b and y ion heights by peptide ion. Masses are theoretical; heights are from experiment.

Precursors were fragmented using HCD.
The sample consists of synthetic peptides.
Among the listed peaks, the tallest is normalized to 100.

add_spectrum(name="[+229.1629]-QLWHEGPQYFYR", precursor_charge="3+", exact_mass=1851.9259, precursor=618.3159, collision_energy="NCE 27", peak_mz=[120.081, 175.119, 338.182, 358.229, 397.729, 437.216, 462.250, 465.727, 471.313, 485.251, 490.761, 530.248, 539.288, 598.778, 603.317, 648.314, 657.392, 684.849, 691.817, 748.359, 758.383, 776.373, 794.451, 839.914, 873.425, 923.494, 930.447, 980.515, 1059.489, 1196.548], abundance=[5.0, 10.0, 5.0, 5.0, 80.0, 18.0, 100.0, 4.0, 21.0, 11.0, 51.0, 5.0, 3.0, 21.0, 14.0, 14.0, 45.0, 9.0, 3.0, 1.0, 7.0, 4.0, 12.0, 4.0, 27.0, 3.0, 66.0, 4.0, 35.0, 4.0], annotation=["Imm-F", "y1", "y2", "b1", "b4++", "y6++", "b5++", "y7++", "b2", "y3", "b6++", "y8++", "b7++", "y9++", "b8++", "y4", "b3", "b9++", "y10++", "y11++", "b10++", "y5", "b4", "b11++", "y6", "b5", "y7", "b6", "y8", "y9"])

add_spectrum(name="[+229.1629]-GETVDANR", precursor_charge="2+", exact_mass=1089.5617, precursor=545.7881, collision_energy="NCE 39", peak_mz=[175.119, 360.199, 416.234, 517.282, 616.350, 675.342, 731.377, 802.414], abundance=[40.0, 100.0, 15.0, 25.0, 16.0, 8.0, 75.0, 9.0], annotation=["y1", "y3", "b2", "b3", "b4", "y6", "b5", "b6"])

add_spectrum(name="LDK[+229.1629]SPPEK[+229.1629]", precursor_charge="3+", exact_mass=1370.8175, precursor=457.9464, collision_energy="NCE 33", peak_mz=[229.118, 293.692, 301.689, 337.208, 350.216, 376.276, 385.734, 434.260, 505.318, 572.361, 586.376, 602.371, 629.874, 673.408, 699.424], abundance=[9.0, 10.0, 26.0, 2.0, 100.0, 20.0, 10.0, 2.0, 15.0, 7.0, 15.0, 94.0, 4.0, 36.0, 24.0], annotation=["b2", "b3++", "y3++", "b4++", "y4++", "y1", "b5++", "b6++", "y2", "y6++", "b3", "y3", "y7++", "b4", "y4"])

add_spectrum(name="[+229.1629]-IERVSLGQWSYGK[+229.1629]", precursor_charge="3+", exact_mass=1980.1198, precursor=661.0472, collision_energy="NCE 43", peak_mz=[298.684, 314.703, 343.254, 376.276, 407.753, 433.297, 464.295, 472.297, 492.806, 556.835, 596.361, 628.398, 649.875, 683.393, 693.391, 755.422, 814.498, 869.472, 984.604, 997.530, 1054.552, 1112.662, 1385.774], abundance=[1.0, 18.0, 25.0, 43.0, 9.0, 100.0, 2.0, 23.0, 16.0, 30.0, 49.0, 6.0, 10.0, 61.0, 10.0, 3.0, 3.0, 16.0, 11.0, 2.0, 6.0, 12.0, 2.0], annotation=["y3++", "b3++", "b1", "y1", "b5++", "y2", "b6++", "b2", "b7++", "b8++", "y3", "b3", "b9++", "y4", "b10++", "y11++", "b5", "y5", "b7", "y6", "y7", "b8", "b10"])

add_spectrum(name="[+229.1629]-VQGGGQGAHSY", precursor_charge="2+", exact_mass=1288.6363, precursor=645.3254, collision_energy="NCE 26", peak_mz=[269.113, 329.239, 406.172, 457.297, 477.209, 511.272, 514.319, 534.231, 554.788, 571.340, 628.362, 756.420, 813.442, 833.354, 884.479, 961.412, 1021.538], abundance=[3.0, 5.0, 23.0, 3.0, 3.0, 100.0, 1.0, 4.0, 76.0, 1.0, 2.0, 8.0, 12.0, 4.0, 83.0, 4.0, 4.0], annotation=["y2", "b1", "y3", "b2", "y4", "b9++", "b3", "y5", "b10++", "b4", "b5", "b6", "b7", "y9", "b8", "y10", "b9"])

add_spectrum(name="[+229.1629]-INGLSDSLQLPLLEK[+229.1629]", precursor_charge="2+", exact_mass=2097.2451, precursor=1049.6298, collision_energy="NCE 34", peak_mz=[343.254, 376.276, 457.297, 505.318, 514.319, 618.402, 627.403, 714.435, 731.486, 828.539, 916.494, 941.623, 1029.578, 1069.682, 1157.636, 1182.766, 1269.798, 1270.720, 1367.773, 1384.825, 1471.857, 1480.857, 1584.941, 1593.941, 1641.962, 1722.984, 1756.005], abundance=[25.0, 53.0, 15.0, 23.0, 15.0, 22.0, 19.0, 8.0, 4.0, 100.0, 22.0, 24.0, 23.0, 11.0, 58.0, 5.0, 19.0, 42.0, 3.0, 4.0, 8.0, 6.0, 2.0, 3.0, 4.0, 4.0, 6.0], annotation=["b1", "y1", "b2", "y2", "b3", "y3", "b4", "b5", "y4", "y5", "b7", "y6", "b8", "y7", "b9", "y8", "y9", "b10", "b11", "y10", "y11", "b12", "y12", "b13", "y13", "b14", "y14"])

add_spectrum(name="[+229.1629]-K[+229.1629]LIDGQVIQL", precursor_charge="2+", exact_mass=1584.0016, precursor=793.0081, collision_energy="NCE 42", peak_mz=[132.102, 260.160, 493.326, 557.355, 587.428, 606.889, 663.431, 700.512, 813.596, 928.623, 985.645, 1113.703, 1212.772], abundance=[3.0, 3.0, 17.0, 100.0, 12.0, 20.0, 2.0, 6.0, 4.0, 14.0, 6.0, 15.0, 3.0], annotation=["y1", "y2", "b5++", "b6++", "b1", "b7++", "b8++", "b2", "b3", "b4", "b5", "b6", "b7"])

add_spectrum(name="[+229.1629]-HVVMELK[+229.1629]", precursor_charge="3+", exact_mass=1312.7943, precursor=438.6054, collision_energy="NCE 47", peak_mz=[184.118, 233.652, 367.229, 376.276, 466.298, 489.360, 565.366, 618.402, 749.443], abundance=[6.0, 2.0, 100.0, 33.0, 40.0, 15.0, 10.0, 6.0, 2.0], annotation=["b1++", "b2++", "b1", "y1", "b2", "y2", "b3", "y3", "y4"])

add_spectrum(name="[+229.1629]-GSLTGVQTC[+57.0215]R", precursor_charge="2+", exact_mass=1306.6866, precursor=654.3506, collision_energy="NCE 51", peak_mz=[175.119, 287.192, 335.150, 374.224, 436.197, 487.308, 564.256, 588.355, 645.377, 663.324, 720.346, 744.445, 821.393, 934.477, 1133.582], abundance=[79.0, 36.0, 18.0, 93.0, 7.0, 45.0, 5.0, 56.0, 100.0, 2.0, 6.0, 11.0, 2.0, 2.0, 2.0], annotation=["y1", "b1", "y2", "b2", "y3", "b3", "y4", "b4", "b5", "y5", "y6", "b6", "y7", "y8", "b9"])

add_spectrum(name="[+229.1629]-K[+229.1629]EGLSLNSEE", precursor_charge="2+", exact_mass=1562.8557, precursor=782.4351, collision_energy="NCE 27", peak_mz=[148.060, 277.103, 364.135, 478.178, 487.308, 543.850, 587.428, 591.262, 600.871, 644.387, 678.294, 708.909, 716.471, 848.400, 886.576, 973.608, 1086.692, 1200.735, 1287.767], abundance=[5.0, 4.0, 5.0, 6.0, 30.0, 33.0, 7.0, 2.0, 82.0, 51.0, 1.0, 100.0, 9.0, 2.0, 9.0, 7.0, 7.0, 5.0, 1.0], annotation=["y1", "y2", "y3", "y4", "b5++", "b6++", "b1", "y5", "b7++", "b8++", "y6", "b9++", "b2", "y8", "b4", "b5", "b6", "b7", "b8"])

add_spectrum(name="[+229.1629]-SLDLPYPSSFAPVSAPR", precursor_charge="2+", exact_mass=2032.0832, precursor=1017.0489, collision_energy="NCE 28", peak_mz=[272.172, 317.202, 430.286, 545.313, 626.362, 658.397, 697.399, 744.896, 755.450, 844.468, 918.513, 931.500, 1115.584, 1278.648, 1375.700, 1407.736, 1488.785, 1603.812], abundance=[5.0, 9.0, 8.0, 100.0, 8.0, 68.0, 5.0, 2.0, 5.0, 3.0, 26.0, 2.0, 26.0, 4.0, 58.0, 6.0, 30.0, 5.0], annotation=["y2", "b1", "b2", "b3", "y6", "b4", "y7", "y14++", "b5", "y8", "b6", "y9", "y11", "y12", "y13", "b11", "y14", "y15"])

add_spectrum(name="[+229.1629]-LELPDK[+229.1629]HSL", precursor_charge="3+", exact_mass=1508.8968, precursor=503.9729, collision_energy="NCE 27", peak_mz=[110.071, 132.102, 219.134, 343.254, 356.193, 357.229, 463.269, 472.297, 519.811, 577.863, 585.381, 646.392, 797.461, 828.478, 925.530], abundance=[39.1, 8.7, 39.1, 4.3, 30.4, 100.0, 28.3, 28.3, 17.4, 100.0, 21.7, 32.6, 30.4, 2.2, 2.2], annotation=["Imm-H", "y1", "y2", "b1", "y3", "y4++", "y6++", "b2", "y7++", "b6++", "b3", "b7++", "b5", "y5", "y6"])

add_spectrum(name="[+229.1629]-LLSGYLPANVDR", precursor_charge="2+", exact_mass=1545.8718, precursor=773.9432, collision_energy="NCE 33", peak_mz=[175.119, 290.146, 343.254, 456.338, 543.370, 600.392, 671.347, 763.455, 784.431, 876.539, 947.495, 1004.516, 1091.548, 1158.672, 1204.632, 1372.767], abundance=[95.0, 18.0, 100.0, 51.0, 26.0, 20.0, 45.0, 66.0, 17.0, 100.0, 7.0, 34.0, 77.0, 7.0, 74.0, 36.0], annotation=["y1", "y2", "b1", "b2", "b3", "b4", "y6", "b5", "y7", "b6", "y8", "y9", "y10", "b9", "y11", "b11"])

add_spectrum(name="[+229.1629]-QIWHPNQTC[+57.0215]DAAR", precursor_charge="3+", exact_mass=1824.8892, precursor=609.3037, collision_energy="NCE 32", peak_mz=[175.119, 317.193, 358.229, 397.729, 471.313, 503.277, 516.730, 567.306, 592.251, 657.392, 693.298, 755.359, 790.878, 794.451, 821.357, 826.396, 935.400, 1032.453], abundance=[33.3, 33.3, 25.0, 25.0, 58.3, 16.7, 100.0, 8.3, 25.0, 100.0, 41.7, 25.0, 8.3, 91.7, 41.7, 8.3, 41.7, 91.7], annotation=["y1", "y3", "b1", "b4++", "b2", "b6++", "y9++", "b7++", "y5", "b3", "y6", "b10++", "b11++", "b4", "y7", "b12++", "y8", "y9"])